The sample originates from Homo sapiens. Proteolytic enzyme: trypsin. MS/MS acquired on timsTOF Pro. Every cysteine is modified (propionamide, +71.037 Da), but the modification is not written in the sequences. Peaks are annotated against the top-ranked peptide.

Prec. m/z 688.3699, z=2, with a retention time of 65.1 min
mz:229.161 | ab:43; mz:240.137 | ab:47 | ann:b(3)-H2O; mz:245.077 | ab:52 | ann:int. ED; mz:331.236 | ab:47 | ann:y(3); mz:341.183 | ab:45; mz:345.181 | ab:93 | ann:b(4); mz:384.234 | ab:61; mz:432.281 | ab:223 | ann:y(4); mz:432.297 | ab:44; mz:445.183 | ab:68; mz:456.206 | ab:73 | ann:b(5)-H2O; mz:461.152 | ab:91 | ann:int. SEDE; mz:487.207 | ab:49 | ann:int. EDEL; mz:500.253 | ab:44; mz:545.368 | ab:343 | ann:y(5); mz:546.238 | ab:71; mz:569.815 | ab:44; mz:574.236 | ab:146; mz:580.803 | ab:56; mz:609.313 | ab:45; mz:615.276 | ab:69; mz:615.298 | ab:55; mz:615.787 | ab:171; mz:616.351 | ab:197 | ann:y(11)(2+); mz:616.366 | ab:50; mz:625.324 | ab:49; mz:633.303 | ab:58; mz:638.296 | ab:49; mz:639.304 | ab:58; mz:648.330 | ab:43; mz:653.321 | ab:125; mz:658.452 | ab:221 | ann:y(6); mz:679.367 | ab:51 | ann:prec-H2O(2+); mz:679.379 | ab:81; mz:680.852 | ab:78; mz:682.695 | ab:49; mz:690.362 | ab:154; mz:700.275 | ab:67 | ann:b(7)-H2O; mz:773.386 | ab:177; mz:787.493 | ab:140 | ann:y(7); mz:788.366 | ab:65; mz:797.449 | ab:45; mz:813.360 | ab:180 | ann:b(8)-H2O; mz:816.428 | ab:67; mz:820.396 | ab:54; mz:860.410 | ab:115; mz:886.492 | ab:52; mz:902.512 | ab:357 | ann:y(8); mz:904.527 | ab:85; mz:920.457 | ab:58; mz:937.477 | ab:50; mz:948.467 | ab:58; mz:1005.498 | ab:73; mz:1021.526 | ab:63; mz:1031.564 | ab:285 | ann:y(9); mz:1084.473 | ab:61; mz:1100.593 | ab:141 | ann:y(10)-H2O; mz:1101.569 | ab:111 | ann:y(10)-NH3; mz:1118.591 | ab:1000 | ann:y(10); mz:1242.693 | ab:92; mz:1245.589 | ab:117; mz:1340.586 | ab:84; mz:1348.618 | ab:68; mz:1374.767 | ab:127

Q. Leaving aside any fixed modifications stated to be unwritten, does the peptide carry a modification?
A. No.

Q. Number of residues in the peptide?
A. 13 residues long.

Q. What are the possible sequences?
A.
* GSISEDELITAIK | 99%

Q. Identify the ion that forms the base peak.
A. m/z 1118.591 is due to y(10), that is, the last 10 residues (SEDELITAIK), charge 1+.

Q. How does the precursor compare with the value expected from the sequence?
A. The m/z should be 688.3694 in theory, so the error is +0.7 ppm.

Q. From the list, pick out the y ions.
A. y3, y4, y5, y6, y7, y8, y9, y10 and y11.